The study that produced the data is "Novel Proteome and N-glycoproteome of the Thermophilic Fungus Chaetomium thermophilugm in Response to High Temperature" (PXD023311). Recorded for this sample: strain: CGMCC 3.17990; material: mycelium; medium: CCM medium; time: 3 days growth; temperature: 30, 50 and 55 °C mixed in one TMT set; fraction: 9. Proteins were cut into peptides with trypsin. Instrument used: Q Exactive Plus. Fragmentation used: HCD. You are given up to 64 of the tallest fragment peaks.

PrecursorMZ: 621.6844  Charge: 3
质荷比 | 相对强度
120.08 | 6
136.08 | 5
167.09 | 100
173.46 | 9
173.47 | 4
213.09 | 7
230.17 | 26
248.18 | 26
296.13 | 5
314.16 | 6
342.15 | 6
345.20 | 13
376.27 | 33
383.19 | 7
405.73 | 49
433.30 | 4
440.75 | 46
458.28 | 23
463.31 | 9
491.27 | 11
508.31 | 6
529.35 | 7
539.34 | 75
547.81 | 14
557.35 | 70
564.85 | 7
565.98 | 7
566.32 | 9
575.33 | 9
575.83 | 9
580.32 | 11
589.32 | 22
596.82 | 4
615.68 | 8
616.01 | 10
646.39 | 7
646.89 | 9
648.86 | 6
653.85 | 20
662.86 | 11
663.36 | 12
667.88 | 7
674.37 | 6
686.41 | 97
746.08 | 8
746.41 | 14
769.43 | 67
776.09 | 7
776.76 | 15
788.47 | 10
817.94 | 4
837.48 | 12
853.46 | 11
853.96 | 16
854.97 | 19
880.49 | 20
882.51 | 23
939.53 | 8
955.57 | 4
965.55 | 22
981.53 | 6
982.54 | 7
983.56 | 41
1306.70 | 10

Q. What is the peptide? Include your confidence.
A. (+229.16)-DLVPDLTH(+57.02)FYK(+229.16)
ID confidence: fairly confident, 90%

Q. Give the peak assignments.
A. 120.08 immonium F | 136.08 immonium Y | 213.09 internal PD | 230.17 intact tag | 296.13 internal TH(+57.02) | 314.16 internal H(+57.02)F-CO | 342.15 internal H(+57.02)F | 345.20 b1 | 376.27 y1 | 440.75 y4²⁺ | 458.28 b2 | 491.27 y5²⁺ | 529.35 a3 | 539.34 y2 | 547.81 y6²⁺ | 557.35 b3 | 580.32 b8-H2O²⁺ | 589.32 b8²⁺ | 615.68 p-H2O³⁺ | 616.01 p-NH3³⁺ | 653.85 y8²⁺ | 662.86 b9²⁺ | 663.36 b9²⁺ 13C | 686.41 y3 | 769.43 b5 | 880.49 y4 | 882.51 b6 | 955.57 a7 | 965.55 b7-H2O | 981.53 y5 | 982.54 y5 13C | 983.56 b7 | 1306.70 y8

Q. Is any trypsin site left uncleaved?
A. None were missed.

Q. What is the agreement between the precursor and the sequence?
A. From the calculated m/z, 621.6854, an error of -1.6 ppm follows.

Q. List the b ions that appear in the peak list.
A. b1, b2, b3, b5, b6, b7, b8 and b9.